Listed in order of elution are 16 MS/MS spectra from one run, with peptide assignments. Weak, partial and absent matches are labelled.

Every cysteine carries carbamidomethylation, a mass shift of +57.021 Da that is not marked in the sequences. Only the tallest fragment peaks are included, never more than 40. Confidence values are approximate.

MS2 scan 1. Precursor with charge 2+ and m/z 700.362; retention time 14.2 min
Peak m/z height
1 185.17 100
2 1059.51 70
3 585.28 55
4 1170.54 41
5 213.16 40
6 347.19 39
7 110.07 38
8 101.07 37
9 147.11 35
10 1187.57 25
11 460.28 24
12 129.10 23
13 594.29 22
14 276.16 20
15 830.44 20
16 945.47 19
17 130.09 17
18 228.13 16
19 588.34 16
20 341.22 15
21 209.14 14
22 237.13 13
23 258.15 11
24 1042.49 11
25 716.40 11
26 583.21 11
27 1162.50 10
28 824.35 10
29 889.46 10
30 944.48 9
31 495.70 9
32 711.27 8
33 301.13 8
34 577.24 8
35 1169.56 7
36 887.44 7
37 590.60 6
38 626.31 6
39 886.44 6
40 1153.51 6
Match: IVQNN[Deamidated]NQQLAEK
Chance of being right: 0.80
Runners-up: IVQN[Deamidated]NNQQLAEK (confidence 0.15)
Peak annotations under the best match: [(147.11, "y1 +K"), (276.16, "y2 +E"), (347.19, "y3 +A"), (460.28, "y4 +L"), (588.34, "y5 +Q"), (716.40, "y6 +Q"), (830.44, "y7 +N"), (945.47, "y8 +N[Deamidated]"), (1059.51, "y9 +N"), (1187.57, "y10 +Q"), (594.29, "y10++"), (213.16, "b2 +IV"), (341.22, "b3 +Q"), (129.10, "y1-H2O"), (130.09, "y1-NH3"), (258.15, "y2-H2O"), (1042.49, "y9-NH3"), (1169.56, "y10-H2O"), (1170.54, "y10-NH3"), (585.28, "y10-H2O++"), (185.17, "a2"), (228.13, "VQ internal"), (101.07, "immonium Q")]

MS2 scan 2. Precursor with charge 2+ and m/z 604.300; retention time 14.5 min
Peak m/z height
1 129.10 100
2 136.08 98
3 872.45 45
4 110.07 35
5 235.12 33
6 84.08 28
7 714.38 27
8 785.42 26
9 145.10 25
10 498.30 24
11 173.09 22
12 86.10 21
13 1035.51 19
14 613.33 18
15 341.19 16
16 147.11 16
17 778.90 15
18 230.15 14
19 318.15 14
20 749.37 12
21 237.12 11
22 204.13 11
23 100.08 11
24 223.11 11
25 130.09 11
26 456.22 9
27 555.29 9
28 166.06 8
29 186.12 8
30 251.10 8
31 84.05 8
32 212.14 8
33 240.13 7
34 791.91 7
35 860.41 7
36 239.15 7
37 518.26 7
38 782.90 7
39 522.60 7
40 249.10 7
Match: ATYSATN[Deamidated]THLK
Chance of being right: 0.99
Calculated mass: 1206.5881 Da
Peak annotations: [(147.11, "y1 +K"), (498.30, "y4 +THL"), (613.33, "y5 +N[Deamidated]"), (714.38, "y6 +T"), (785.42, "y7 +A"), (872.45, "y8 +S"), (1035.51, "y9 +Y"), (518.26, "y9++"), (173.09, "b2 +AT"), (129.10, "y1-H2O"), (130.09, "y1-NH3"), (318.15, "b3-H2O"), (145.10, "a2"), (223.11, "YS-CO internal"), (251.10, "YS internal"), (84.08, "immonium K-NH3"), (86.10, "immonium L/I"), (110.07, "immonium H"), (136.08, "immonium Y")]

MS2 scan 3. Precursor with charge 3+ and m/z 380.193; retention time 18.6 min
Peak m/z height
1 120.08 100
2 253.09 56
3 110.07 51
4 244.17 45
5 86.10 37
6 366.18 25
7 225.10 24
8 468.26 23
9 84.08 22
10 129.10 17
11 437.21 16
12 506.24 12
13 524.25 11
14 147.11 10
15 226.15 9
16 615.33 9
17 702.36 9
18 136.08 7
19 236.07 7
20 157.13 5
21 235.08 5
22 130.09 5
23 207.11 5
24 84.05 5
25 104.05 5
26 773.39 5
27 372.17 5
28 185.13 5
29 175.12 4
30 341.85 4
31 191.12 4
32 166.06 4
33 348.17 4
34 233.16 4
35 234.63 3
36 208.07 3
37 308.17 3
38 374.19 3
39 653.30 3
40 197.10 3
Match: DHIASFSHPK
Chance of being right: 0.99
Calculated mass: 1137.5567 Da
Termini: one end was not made by the enzyme
Peak annotations: [(147.11, "y1 +K"), (244.17, "y2 +P"), (191.12, "y3++ +H"), (468.26, "y4 +S"), (234.63, "y4++"), (615.33, "y5 +F"), (308.17, "y5++"), (702.36, "y6 +S"), (773.39, "y7 +A"), (341.85, "y9+++ +HI"), (253.09, "b2 +DH"), (366.18, "b3 +I"), (437.21, "b4 +A"), (524.25, "b5 +S"), (129.10, "y1-H2O"), (130.09, "y1-NH3"), (226.15, "y2-H2O"), (235.08, "b2-H2O"), (348.17, "b3-H2O"), (506.24, "b5-H2O"), (653.30, "b6-H2O"), (225.10, "a2"), (374.19, "precursor-H2O+++"), (157.13, "IA-CO internal"), (185.13, "IA internal"), (372.17, "FSH internal"), (84.08, "immonium K-NH3"), (86.10, "immonium L/I"), (110.07, "immonium H"), (120.08, "immonium F")]

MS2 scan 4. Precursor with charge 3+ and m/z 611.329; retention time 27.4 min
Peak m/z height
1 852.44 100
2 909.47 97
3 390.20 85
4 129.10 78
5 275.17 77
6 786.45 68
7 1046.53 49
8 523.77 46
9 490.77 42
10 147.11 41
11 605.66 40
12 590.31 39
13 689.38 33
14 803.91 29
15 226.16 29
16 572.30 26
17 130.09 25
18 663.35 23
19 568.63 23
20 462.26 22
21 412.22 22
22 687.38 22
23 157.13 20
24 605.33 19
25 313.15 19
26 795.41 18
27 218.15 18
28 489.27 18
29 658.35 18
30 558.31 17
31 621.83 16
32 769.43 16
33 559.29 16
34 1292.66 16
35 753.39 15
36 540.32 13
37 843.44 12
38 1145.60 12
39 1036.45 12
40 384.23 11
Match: KPTNVFVHGYVTVN[Deamidated]GAK
Chance of being right: 0.99
Calculated mass: 1830.9628 Da
Peak annotations: [(147.11, "y1 +K"), (218.15, "y2 +A"), (275.17, "y3 +G"), (390.20, "y4 +N[Deamidated]"), (489.27, "y5 +V"), (590.31, "y6 +T"), (689.38, "y7 +V"), (852.44, "y8 +Y"), (909.47, "y9 +G"), (1046.53, "y10 +H"), (523.77, "y10++"), (1145.60, "y11 +V"), (1292.66, "y12 +F"), (753.39, "y14++ +NV"), (803.91, "y15++ +T"), (568.63, "y16+++ +P"), (226.16, "b2 +KP"), (540.32, "b5 +TNV"), (687.38, "b6 +F"), (786.45, "b7 +V"), (462.26, "b8++ +H"), (490.77, "b9++ +G"), (572.30, "b10++ +Y"), (621.83, "b11++ +V"), (843.44, "b16++"), (129.10, "y1-H2O"), (130.09, "y1-NH3"), (769.43, "b7-NH3"), (663.35, "b12-H2O++"), (605.33, "precursor-H2O+++"), (605.66, "precursor-NH3+++"), (313.15, "PTN internal"), (412.22, "PTNV internal"), (559.29, "PTNVF internal"), (658.35, "PTNVFV internal")]

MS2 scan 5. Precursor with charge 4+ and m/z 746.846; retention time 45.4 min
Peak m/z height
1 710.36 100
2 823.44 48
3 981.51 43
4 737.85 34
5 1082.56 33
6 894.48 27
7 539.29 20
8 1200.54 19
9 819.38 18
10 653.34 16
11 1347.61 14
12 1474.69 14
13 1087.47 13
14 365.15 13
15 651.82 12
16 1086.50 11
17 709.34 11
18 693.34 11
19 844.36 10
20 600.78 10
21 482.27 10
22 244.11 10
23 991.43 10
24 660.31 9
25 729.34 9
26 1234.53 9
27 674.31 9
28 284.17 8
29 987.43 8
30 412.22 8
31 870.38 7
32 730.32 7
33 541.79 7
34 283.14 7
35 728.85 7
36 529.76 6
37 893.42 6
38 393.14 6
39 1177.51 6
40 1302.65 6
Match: LGWSQYHDVNFYGN[Deamidated]GYTSAIGNGPTHK
Chance of being right: 0.99
Calculated mass: 2983.3525 Da
Peak annotations: [(284.17, "y2 +HK"), (482.27, "y4 +PT"), (539.29, "y5 +G"), (653.34, "y6 +N"), (710.36, "y7 +G"), (823.44, "y8 +I"), (412.22, "y8++"), (894.48, "y9 +A"), (981.51, "y10 +S"), (1082.56, "y11 +T"), (541.79, "y11++"), (1302.65, "y13 +GY"), (709.34, "y14++ +N[Deamidated]"), (1474.69, "y15 +G"), (737.85, "y15++"), (819.38, "y16++ +Y"), (987.43, "b8"), (1086.50, "b9 +V"), (1200.54, "b10 +N"), (600.78, "b10++"), (1347.61, "b11 +F"), (674.31, "b11++"), (870.38, "b15++"), (693.34, "y7-NH3"), (728.85, "y15-H2O++"), (729.34, "y15-NH3++"), (244.11, "GW internal"), (393.14, "YGN[Deamidated]G internal")]

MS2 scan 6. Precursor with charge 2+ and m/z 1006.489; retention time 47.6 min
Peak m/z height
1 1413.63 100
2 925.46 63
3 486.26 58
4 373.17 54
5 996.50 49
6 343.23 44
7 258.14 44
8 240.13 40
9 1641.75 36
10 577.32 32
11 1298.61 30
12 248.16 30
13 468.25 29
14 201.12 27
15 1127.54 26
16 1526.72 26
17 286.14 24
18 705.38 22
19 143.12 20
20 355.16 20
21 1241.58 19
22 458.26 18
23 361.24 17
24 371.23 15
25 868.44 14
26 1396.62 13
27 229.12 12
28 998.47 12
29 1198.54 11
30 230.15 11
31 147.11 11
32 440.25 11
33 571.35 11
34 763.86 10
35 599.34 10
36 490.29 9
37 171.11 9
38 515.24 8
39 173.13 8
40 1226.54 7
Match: ISGIDLN[Deamidated]GNMAGYQSEITK
Chance of being right: 0.99
Calculated mass: 2010.9568 Da
Peak annotations: [(147.11, "y1 +K"), (248.16, "y2 +T"), (361.24, "y3 +I"), (490.29, "y4 +E"), (577.32, "y5 +S"), (705.38, "y6 +Q"), (868.44, "y7 +Y"), (925.46, "y8 +G"), (996.50, "y9 +A"), (1127.54, "y10 +M"), (1241.58, "y11 +N"), (1298.61, "y12 +G"), (1413.63, "y13 +N[Deamidated]"), (1526.72, "y14 +L"), (763.86, "y14++"), (1641.75, "y15 +D"), (201.12, "b2 +IS"), (258.14, "b3 +G"), (371.23, "b4 +I"), (486.26, "b5 +D"), (599.34, "b6 +L"), (343.23, "y3-H2O"), (1396.62, "y13-NH3"), (240.13, "b3-H2O"), (468.25, "b5-H2O"), (998.47, "b10-H2O"), (173.13, "a2"), (230.15, "a3"), (458.26, "a5"), (571.35, "a6"), (143.12, "GI-CO internal"), (171.11, "GI internal"), (229.12, "ID internal"), (286.14, "GID internal"), (373.17, "SGID internal")]

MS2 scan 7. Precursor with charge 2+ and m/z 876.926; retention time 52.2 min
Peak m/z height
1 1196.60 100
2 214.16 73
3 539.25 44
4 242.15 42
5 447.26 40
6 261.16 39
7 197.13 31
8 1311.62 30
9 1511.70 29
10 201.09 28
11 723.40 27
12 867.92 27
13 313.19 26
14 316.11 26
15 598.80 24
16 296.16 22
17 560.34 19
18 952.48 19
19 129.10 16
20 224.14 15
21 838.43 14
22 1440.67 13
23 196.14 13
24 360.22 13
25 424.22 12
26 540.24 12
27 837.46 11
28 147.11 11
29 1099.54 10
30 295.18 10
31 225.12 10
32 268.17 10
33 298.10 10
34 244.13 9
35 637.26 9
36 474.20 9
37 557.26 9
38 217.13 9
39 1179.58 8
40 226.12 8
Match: QLAEDPFNN[Deamidated]YLSVNK
Chance of being right: 0.70
Runners-up: QLAEDPFN[Deamidated]NYLSVNK (confidence 0.30)
Peak annotations under the best match: [(147.11, "y1 +K"), (261.16, "y2 +N"), (360.22, "y3 +V"), (447.26, "y4 +S"), (560.34, "y5 +L"), (723.40, "y6 +Y"), (838.43, "y7 +N[Deamidated]"), (1099.54, "y9 +FN"), (1196.60, "y10 +P"), (598.80, "y10++"), (1311.62, "y11 +D"), (1440.67, "y12 +E"), (1511.70, "y13 +A"), (242.15, "b2 +QL"), (313.19, "b3 +A"), (557.26, "b5 +ED"), (129.10, "y1-H2O"), (244.13, "y2-NH3"), (1179.58, "y10-NH3"), (224.14, "b2-H2O"), (225.12, "b2-NH3"), (295.18, "b3-H2O"), (296.16, "b3-NH3"), (424.22, "b4-H2O"), (539.25, "b5-H2O"), (214.16, "a2"), (867.92, "precursor-H2O++"), (201.09, "AE internal"), (298.10, "AED-H2O internal"), (316.11, "AED internal"), (474.20, "DPFN internal"), (637.26, "PFNN[Deamidated]Y internal")]

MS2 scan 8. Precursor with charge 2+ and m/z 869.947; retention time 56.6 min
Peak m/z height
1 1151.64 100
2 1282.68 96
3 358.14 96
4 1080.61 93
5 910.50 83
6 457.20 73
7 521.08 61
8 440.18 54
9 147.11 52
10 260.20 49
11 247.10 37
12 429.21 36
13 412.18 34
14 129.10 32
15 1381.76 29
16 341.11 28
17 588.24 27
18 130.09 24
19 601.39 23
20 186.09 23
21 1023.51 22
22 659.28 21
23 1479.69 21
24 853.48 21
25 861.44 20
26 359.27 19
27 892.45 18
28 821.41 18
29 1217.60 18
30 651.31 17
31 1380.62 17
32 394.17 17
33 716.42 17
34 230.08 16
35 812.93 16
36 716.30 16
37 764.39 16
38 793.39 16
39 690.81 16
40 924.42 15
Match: N[Deamidated]GGQVMAGIGHDLEVIK
Chance of being right: 0.85
Runners-up: anything else (confidence 0.15)
Calculated mass: 1737.8720 Da
Peak annotations: [(147.11, "y1 +K"), (260.20, "y2 +I"), (359.27, "y3 +V"), (601.39, "y5 +LE"), (716.42, "y6 +D"), (853.48, "y7 +H"), (910.50, "y8 +G"), (1080.61, "y10 +GI"), (1151.64, "y11 +A"), (1282.68, "y12 +M"), (1381.76, "y13 +V"), (230.08, "b3 +N[Deamidated]GG"), (358.14, "b4 +Q"), (457.20, "b5 +V"), (588.24, "b6 +M"), (659.28, "b7 +A"), (716.30, "b8 +G"), (1380.62, "b14"), (690.81, "b14++"), (1479.69, "b15 +V"), (129.10, "y1-H2O"), (130.09, "y1-NH3"), (341.11, "b4-NH3"), (440.18, "b5-NH3"), (429.21, "a5"), (861.44, "precursor-NH3++"), (186.09, "GQ internal")]

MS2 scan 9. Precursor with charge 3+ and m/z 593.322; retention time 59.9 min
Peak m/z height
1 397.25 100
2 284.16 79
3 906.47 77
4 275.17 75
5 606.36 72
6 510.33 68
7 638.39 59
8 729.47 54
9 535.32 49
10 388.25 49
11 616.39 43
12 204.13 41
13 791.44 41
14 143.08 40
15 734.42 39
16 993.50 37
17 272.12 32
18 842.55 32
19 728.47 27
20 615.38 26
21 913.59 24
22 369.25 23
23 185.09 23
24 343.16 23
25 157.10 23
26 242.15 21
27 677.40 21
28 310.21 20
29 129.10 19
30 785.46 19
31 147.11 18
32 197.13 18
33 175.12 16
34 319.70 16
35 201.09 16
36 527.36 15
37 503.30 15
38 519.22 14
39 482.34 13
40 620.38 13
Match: SPVIIQFSN[Deamidated]GGAAFIAGK
Chance of being right: 0.90
Calculated mass: 1776.9410 Da
Peak annotations: [(147.11, "y1 +K"), (204.13, "y2 +G"), (275.17, "y3 +A"), (388.25, "y4 +I"), (535.32, "y5 +F"), (606.36, "y6 +A"), (677.40, "y7 +A"), (734.42, "y8 +G"), (791.44, "y9 +G"), (906.47, "y10 +N[Deamidated]"), (993.50, "y11 +S"), (185.09, "b2 +SP"), (284.16, "b3 +V"), (397.25, "b4 +I"), (510.33, "b5 +I"), (638.39, "b6 +Q"), (785.46, "b7 +F"), (129.10, "y1-H2O"), (620.38, "b6-H2O"), (157.10, "a2"), (369.25, "a4"), (482.34, "a5"), (143.08, "AA internal"), (197.13, "PV internal"), (242.15, "IQ internal"), (310.21, "PVI internal")]

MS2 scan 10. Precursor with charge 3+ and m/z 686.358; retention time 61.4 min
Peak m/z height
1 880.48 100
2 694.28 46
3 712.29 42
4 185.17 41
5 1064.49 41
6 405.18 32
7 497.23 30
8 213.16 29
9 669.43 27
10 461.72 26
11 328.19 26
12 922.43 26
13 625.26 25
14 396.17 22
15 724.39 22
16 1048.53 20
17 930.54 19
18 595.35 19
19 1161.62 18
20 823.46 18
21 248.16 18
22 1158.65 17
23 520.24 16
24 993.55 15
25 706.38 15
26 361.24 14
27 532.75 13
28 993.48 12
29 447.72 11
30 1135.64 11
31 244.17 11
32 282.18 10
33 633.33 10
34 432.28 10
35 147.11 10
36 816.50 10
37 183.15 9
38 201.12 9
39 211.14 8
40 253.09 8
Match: N[Deamidated]HDTGVSPLAAIGVEYAITK
Chance of being right: 0.98
Calculated mass: 2056.0477 Da
Peak annotations: [(147.11, "y1 +K"), (248.16, "y2 +T"), (361.24, "y3 +I"), (432.28, "y4 +A"), (595.35, "y5 +Y"), (724.39, "y6 +E"), (823.46, "y7 +V"), (880.48, "y8 +G"), (993.55, "y9 +I"), (1135.64, "y11 +AA"), (253.09, "b2 +N[Deamidated]H"), (625.26, "b6"), (712.29, "b7 +S"), (405.18, "b8++ +P"), (922.43, "b9 +L"), (461.72, "b9++"), (497.23, "b10++ +A"), (532.75, "b11++ +A"), (706.38, "y6-H2O"), (694.28, "b7-H2O"), (396.17, "b8-H2O++"), (183.15, "PL-CO internal"), (211.14, "PL internal"), (282.18, "PLA internal")]

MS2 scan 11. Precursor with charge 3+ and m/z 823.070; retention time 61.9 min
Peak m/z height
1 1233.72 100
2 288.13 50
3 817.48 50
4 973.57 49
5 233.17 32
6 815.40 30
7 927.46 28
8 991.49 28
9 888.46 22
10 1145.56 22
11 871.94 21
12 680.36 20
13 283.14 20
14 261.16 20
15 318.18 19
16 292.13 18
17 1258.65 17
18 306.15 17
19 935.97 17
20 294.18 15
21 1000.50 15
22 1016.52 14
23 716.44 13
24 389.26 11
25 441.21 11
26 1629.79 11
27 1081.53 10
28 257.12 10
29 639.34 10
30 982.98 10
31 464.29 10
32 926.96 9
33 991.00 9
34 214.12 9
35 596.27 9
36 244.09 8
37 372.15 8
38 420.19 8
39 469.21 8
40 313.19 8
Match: ASFYQQINEQLEQAHSEGLFK
Chance of being right: 0.99
Calculated mass: 2466.1816 Da
Termini: one end was not made by the enzyme
Peak annotations: [(294.18, "y2 +FK"), (464.29, "y4 +GL"), (680.36, "y6 +SE"), (888.46, "y8 +AH"), (1016.52, "y9 +Q"), (1145.56, "y10 +E"), (1258.65, "y11 +L"), (1629.79, "y14 +NEQ"), (815.40, "y14++"), (871.94, "y15++ +I"), (935.97, "y16++ +Q"), (306.15, "b3 +ASF"), (469.21, "b4 +Y"), (389.26, "y3-H2O"), (926.96, "y16-H2O++"), (927.46, "y16-NH3++"), (991.00, "y17-H2O++"), (991.49, "y17-NH3++"), (288.13, "b3-H2O"), (441.21, "a4"), (233.17, "LF-CO internal"), (244.09, "NE internal"), (257.12, "QQ internal"), (261.16, "LF internal"), (292.13, "YQ internal"), (318.18, "GLF internal"), (372.15, "NEQ internal"), (420.19, "YQQ internal")]

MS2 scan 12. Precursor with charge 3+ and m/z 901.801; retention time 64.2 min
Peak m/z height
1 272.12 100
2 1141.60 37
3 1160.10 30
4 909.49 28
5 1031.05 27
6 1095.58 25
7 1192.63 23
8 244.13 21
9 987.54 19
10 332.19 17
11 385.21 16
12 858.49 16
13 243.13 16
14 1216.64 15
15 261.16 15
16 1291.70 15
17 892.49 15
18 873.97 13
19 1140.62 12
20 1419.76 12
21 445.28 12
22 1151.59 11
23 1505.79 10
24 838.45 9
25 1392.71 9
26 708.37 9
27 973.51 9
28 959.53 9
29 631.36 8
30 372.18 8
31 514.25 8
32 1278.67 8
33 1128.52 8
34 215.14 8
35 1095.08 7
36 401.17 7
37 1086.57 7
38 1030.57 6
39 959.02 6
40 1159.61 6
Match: NGVIEESGVAAAVLNHPAN[Deamidated]GVAWLANK as its M+1 isotope
Chance of being right: 0.90
Calculated mass: 2701.3824 Da
Peak annotations: [(261.16, "y2 +NK"), (332.19, "y3 +A"), (445.28, "y4 +L"), (631.36, "y5 +W"), (858.49, "y8 +GVA"), (973.51, "y9 +N[Deamidated]"), (1141.60, "y11 +PA"), (1278.67, "y12 +H"), (1392.71, "y13 +N"), (1505.79, "y14 +L"), (838.45, "y16++ +AV"), (873.97, "y17++ +A"), (909.49, "y18++ +A"), (959.02, "y19++ +V"), (987.54, "y20++ +G"), (1031.05, "y21++ +S"), (1095.58, "y22++ +E"), (1160.10, "y23++ +E"), (1216.64, "y24++ +I"), (244.13, "y2-NH3"), (1086.57, "y22-H2O++"), (1151.59, "y23-NH3++"), (215.14, "IE-CO internal"), (243.13, "IE internal"), (272.12, "N[Deamidated]GV internal"), (372.18, "IEE internal"), (959.53, "y19++ isotope")]

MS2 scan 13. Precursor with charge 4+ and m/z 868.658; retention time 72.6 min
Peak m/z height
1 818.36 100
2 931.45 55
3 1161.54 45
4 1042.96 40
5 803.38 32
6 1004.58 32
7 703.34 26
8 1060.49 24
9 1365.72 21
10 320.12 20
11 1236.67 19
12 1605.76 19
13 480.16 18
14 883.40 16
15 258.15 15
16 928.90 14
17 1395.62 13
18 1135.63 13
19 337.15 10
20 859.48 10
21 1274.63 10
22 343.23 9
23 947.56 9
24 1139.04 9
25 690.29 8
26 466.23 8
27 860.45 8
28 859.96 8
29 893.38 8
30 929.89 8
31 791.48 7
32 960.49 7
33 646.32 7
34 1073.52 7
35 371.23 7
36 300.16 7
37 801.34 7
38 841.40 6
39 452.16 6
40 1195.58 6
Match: DGFCPIGQMTHPESIDALDIITEIN[Deamidated]GQEVDR
Chance of being right: 0.90
Calculated mass: 3470.5970 Da
Peak annotations: [(646.32, "y5"), (703.34, "y6 +G"), (818.36, "y7 +N[Deamidated]"), (931.45, "y8 +I"), (466.23, "y8++"), (1060.49, "y9 +E"), (1161.54, "y10 +T"), (1274.63, "y11 +I"), (320.12, "b3 +DGF"), (480.16, "b4 +C"), (690.29, "b6 +PI"), (893.38, "b16++"), (928.90, "b17++ +A"), (1042.96, "b19++ +LD"), (801.34, "y7-NH3"), (452.16, "a4"), (300.16, "IDA internal")]

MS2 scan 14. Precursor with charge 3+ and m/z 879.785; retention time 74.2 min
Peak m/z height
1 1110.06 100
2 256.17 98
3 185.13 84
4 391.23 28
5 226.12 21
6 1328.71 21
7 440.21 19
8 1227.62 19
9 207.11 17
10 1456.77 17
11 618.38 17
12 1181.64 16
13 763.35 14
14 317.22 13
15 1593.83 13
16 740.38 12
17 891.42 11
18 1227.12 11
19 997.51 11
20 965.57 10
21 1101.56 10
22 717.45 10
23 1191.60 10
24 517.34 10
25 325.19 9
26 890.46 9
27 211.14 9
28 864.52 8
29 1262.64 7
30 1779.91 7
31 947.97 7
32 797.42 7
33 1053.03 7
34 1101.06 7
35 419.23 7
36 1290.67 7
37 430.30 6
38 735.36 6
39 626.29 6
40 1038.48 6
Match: IAAYPQVDWHQFSETFVTSLGIK
Chance of being right: 0.99
Calculated mass: 2636.3275 Da
Termini: one end was not made by the enzyme
Peak annotations: [(317.22, "y3 +GIK"), (430.30, "y4 +L"), (517.34, "y5 +S"), (618.38, "y6 +T"), (717.45, "y7 +V"), (864.52, "y8 +F"), (965.57, "y9 +T"), (1181.64, "y11 +SE"), (1328.71, "y12 +F"), (1456.77, "y13 +Q"), (1593.83, "y14 +H"), (797.42, "y14++"), (1779.91, "y15 +W"), (890.46, "y15++"), (947.97, "y16++ +D"), (997.51, "y17++ +V"), (1110.06, "y19++ +PQ"), (1191.60, "y20++ +Y"), (1227.12, "y21++ +A"), (1262.64, "y22++ +A"), (185.13, "b2 +IA"), (256.17, "b3 +A"), (419.23, "b4 +Y"), (1053.03, "y18-NH3++"), (1101.06, "y19-H2O++"), (1101.56, "y19-NH3++"), (391.23, "a4"), (226.12, "PQ internal"), (325.19, "PQV internal"), (440.21, "PQVD internal"), (626.29, "PQVDW internal"), (763.35, "PQVDWH internal"), (1227.62, "y21++ isotope")]

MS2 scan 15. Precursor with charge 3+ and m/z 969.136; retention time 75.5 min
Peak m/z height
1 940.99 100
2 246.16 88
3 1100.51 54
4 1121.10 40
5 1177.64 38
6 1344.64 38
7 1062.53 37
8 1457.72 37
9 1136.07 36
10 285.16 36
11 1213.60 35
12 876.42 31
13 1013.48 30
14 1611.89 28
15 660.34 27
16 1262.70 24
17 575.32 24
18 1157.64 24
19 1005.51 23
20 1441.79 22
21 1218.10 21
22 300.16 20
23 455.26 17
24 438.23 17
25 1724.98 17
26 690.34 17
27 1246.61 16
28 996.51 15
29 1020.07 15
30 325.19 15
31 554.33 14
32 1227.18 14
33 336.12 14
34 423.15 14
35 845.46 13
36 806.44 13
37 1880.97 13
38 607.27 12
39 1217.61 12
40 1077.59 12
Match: LADN[Deamidated]GYFNEPLNVLMLSHWDTLDAR
Chance of being right: 0.75
Runners-up: LADNGYFNEPLNVLMLSHWDTLDAR as its M+1 isotope (confidence 0.20)
Peak annotations under the best match: [(246.16, "y2 +AR"), (575.32, "y5 +TLD"), (690.34, "y6 +D"), (876.42, "y7 +W"), (1013.48, "y8 +H"), (1100.51, "y9 +S"), (1213.60, "y10 +L"), (1344.64, "y11 +M"), (1457.72, "y12 +L"), (1880.97, "y16"), (940.99, "y16++"), (1005.51, "y17++ +E"), (1062.53, "y18++ +N"), (1136.07, "y19++ +F"), (1217.61, "y20++ +Y"), (300.16, "b3 +LAD"), (996.51, "y17-H2O++"), (325.19, "PLN internal"), (336.12, "N[Deamidated]GY internal"), (1218.10, "y20++ isotope")]

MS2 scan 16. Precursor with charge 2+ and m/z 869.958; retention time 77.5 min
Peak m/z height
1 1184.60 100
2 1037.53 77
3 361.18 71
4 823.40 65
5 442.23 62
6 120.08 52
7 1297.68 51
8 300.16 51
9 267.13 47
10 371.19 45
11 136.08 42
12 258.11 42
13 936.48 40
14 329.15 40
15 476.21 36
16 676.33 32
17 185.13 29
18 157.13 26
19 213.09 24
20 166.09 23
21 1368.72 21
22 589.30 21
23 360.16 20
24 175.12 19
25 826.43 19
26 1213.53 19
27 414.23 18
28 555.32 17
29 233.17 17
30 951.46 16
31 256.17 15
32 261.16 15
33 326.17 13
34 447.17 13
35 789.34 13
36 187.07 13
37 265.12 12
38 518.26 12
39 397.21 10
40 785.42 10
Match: ALDAALFTIFSIN[Deamidated]GER
Chance of being right: 0.99
Calculated mass: 1737.8938 Da
Peak annotations: [(175.12, "y1 +R"), (361.18, "y3 +GE"), (476.21, "y4 +N[Deamidated]"), (589.30, "y5 +I"), (676.33, "y6 +S"), (823.40, "y7 +F"), (936.48, "y8 +I"), (1037.53, "y9 +T"), (1184.60, "y10 +F"), (1297.68, "y11 +L"), (1368.72, "y12 +A"), (185.13, "b2 +AL"), (300.16, "b3 +D"), (371.19, "b4 +A"), (442.23, "b5 +A"), (555.32, "b6 +L"), (785.42, "b8-H2O"), (157.13, "a2"), (414.23, "a5"), (187.07, "DA internal"), (233.17, "LF-CO internal"), (256.17, "AAL internal"), (258.11, "DAA internal"), (261.16, "LF internal"), (120.08, "immonium F")]

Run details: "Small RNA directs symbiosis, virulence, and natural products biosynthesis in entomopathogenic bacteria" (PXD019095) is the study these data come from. Sample from Photorhabdus laumondii. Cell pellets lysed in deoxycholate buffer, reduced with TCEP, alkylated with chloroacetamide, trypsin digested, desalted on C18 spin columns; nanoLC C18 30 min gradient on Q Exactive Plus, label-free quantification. The digesting enzyme was trypsin.